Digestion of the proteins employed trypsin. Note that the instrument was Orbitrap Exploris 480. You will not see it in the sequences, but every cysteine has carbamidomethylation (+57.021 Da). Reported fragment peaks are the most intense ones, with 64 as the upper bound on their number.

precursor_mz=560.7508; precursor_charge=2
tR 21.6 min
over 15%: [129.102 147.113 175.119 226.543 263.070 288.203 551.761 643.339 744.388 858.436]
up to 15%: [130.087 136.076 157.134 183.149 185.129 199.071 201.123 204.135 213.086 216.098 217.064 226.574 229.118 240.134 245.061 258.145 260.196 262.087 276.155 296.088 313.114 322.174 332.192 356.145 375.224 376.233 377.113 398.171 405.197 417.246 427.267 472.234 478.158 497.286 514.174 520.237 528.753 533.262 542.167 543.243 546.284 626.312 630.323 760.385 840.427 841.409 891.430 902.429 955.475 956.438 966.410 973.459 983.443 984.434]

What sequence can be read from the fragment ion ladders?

Precursor m/z = 560.7508, charge = 2+, neutral mass = 1119.487 Da.

y ladder, read from the C-terminal end, beginning with water plus a proton (19.018):
y1 175.119: +156.101 = R
y2 288.203: +113.084 = L/I
y3 417.246: +129.043 = E
y4 546.284: +129.038 = E
y5 643.339: +97.055 = P
y6 744.388: +101.049 = T
y7 858.436: +114.048 = N
y8 973.459: +115.023 = D
From the final y ion to the whole peptide (MH+): 147.04 = M(+15.99)

The b series goes from the N-terminus, and its starting value is a proton (1.007):
b2 263.070: +262.063 = possibly D + M(+15.99), or M + M
b3 377.113: +114.043 = N
b4 478.158: +101.045 = T

Peptide: M(+15.99)DNTPEEIR | calculated mass: 1119.487 Da. Note that the steps do not separate L from I.

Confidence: confident, 99%
Matched peaks: 175.119 y_1 +R; 288.203 y_2 +I; 417.246 y_3 +E; 546.284 y_4 +E; 643.339 y_5 +P; 322.174 y_5++; 744.388 y_6 +T; 858.436 y_7 +N; 973.459 y_8 +D; 263.070 b_2 +M(+15.99)D; 377.113 b_3 +N; 478.158 b_4 +T; 626.312 y_5-NH3; 840.427 y_7-H2O; 841.409 y_7-NH3; 956.438 y_8-NH3; 199.071 b_2-CH4SO; 245.061 b_2-H2O; 313.114 b_3-CH4SO; 528.753 parent-CH4SO++; 216.098 internal-NT; 356.145 internal-PEE